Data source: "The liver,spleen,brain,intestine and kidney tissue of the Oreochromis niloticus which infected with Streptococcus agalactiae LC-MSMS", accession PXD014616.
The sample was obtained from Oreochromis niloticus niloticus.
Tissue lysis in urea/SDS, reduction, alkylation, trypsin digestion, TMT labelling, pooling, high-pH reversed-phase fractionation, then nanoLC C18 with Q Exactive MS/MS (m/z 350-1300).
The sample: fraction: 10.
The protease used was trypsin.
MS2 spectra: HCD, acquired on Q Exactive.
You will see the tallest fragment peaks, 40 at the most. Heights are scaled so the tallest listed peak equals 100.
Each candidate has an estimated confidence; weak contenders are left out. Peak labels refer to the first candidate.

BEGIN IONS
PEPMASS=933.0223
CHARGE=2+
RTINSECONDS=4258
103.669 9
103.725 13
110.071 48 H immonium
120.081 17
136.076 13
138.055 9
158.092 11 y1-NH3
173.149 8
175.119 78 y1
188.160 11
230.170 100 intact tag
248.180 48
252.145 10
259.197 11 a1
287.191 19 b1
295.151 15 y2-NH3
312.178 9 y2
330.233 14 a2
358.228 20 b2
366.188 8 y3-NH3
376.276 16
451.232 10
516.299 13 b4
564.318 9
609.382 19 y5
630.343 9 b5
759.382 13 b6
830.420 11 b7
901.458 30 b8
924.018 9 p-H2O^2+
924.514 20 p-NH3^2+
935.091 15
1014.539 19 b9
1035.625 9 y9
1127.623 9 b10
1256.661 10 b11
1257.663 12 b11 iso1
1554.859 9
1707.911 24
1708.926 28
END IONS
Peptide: [TMT6plex]-GAGTNEAALIEILAHR
Est. probability: 99%
Formula: C78[13C]4H138N23[15N]O25 | Calculated monoisotopic mass: 1864.0370 Da | Precursor error: -3.7 ppm | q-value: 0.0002 | Protein's organism: Oreochromis niloticus